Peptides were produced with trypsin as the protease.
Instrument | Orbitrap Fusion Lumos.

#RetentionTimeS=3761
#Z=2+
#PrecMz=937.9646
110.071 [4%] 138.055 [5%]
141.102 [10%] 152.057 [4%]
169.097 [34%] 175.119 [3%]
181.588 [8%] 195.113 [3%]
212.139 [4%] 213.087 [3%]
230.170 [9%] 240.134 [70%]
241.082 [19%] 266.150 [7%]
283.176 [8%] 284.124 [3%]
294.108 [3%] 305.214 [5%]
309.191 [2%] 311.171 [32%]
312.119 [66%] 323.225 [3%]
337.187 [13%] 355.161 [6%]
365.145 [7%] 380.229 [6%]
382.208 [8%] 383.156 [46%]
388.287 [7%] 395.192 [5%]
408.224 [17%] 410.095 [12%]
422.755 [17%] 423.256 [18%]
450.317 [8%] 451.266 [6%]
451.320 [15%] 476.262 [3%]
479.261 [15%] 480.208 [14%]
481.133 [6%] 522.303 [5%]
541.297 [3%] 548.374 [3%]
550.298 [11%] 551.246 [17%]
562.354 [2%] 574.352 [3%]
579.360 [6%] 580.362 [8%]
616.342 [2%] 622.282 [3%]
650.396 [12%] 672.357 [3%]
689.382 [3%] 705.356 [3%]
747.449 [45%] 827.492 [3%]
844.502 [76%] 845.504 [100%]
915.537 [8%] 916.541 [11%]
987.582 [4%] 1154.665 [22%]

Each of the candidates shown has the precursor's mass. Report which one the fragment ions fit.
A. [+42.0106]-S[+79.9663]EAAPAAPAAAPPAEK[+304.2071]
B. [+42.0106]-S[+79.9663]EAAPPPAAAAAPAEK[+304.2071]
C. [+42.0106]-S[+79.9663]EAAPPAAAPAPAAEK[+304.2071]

[+42.0106]-S[+79.9663]EAAPAAPAAAPPAEK[+304.2071], candidate A.

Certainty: very strong, 99%
Peak identities:
240.134: internal-AAP
241.082: b2-98
266.150: internal-APP
305.214: intact tag
311.171: internal-AAPA
312.119: b3-98
337.187: internal-PAAP
383.156: b4-98
395.192: internal-PPAE
408.224: internal-PAAPA
410.095: b3
451.320: y1
479.261: internal-PAAPAA
480.208: b5-98
481.133: b4
551.246: b6-98
562.354: y2-18
580.362: y2
622.282: b7-98
689.382: y12-17^2
827.492: y5-18
845.504: y5
916.541: y6
987.582: y7